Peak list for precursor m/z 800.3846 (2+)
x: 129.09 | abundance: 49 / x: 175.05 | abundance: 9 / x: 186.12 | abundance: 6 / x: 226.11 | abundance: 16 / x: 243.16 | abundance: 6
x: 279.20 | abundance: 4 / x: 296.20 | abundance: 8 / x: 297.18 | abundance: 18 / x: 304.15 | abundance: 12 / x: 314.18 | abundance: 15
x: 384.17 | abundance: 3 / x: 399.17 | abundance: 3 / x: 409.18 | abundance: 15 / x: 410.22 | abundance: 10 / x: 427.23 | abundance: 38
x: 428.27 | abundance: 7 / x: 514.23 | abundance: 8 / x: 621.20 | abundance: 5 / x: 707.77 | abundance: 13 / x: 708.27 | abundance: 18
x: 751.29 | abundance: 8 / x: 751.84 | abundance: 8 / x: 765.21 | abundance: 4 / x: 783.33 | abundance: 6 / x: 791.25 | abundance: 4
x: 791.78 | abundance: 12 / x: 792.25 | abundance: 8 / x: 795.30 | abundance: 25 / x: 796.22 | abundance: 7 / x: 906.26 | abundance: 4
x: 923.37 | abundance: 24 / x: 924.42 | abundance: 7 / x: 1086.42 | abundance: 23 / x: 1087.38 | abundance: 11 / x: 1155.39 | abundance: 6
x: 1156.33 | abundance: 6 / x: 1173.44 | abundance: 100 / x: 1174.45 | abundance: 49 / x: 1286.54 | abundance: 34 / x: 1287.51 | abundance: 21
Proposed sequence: ANKISYQSSSTEER
Probability: 0.99
PTMs: none
Chemical formula: C65H106N20O27
Calculated mass: 1598.7536 Da
Backbone bonds with an ion: 10 of 13
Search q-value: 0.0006
Species: Homo sapiens
Neutral mass: 1598.755 Da
Order not fixed by the main ion series: A1-N2, S10-E12
Peak assignments:
mz,ion
175.05,y1 +R
304.15,y2 +E
621.20,y5 +STE
708.27,y6 +S
795.30,y7 +S
923.37,y8 +Q
1086.42,y9 +Y
1173.44,y10 +S
1286.54,y11 +I
707.77,y12^2 +K
186.12,b2 +AN
314.18,b3 +K
427.23,b4 +I
514.23,b5 +S
906.26,y8-NH3
1155.39,y10-H2O
1156.33,y10-NH3
296.20,b3-H2O
297.18,b3-NH3
409.18,b4-H2O
399.17,a4
791.25,p-H2O^2
792.25,p-NH3^2
428.27,b4 13C
796.22,y7 13C
924.42,y8 13C
1087.38,y9 13C
1174.45,y10 13C
1287.51,y11 13C

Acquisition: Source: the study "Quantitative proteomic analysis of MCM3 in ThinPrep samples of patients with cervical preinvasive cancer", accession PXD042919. The biological source of the sample is Homo sapiens. Conditions of this sample: material: cervical cytology cells (ThinPrep liquid-based sample); method: Orbitrap Fusion Lumos, DDA. Proteolytic enzyme: trypsin. MS2 resolution: low (0.5 m/z tolerance).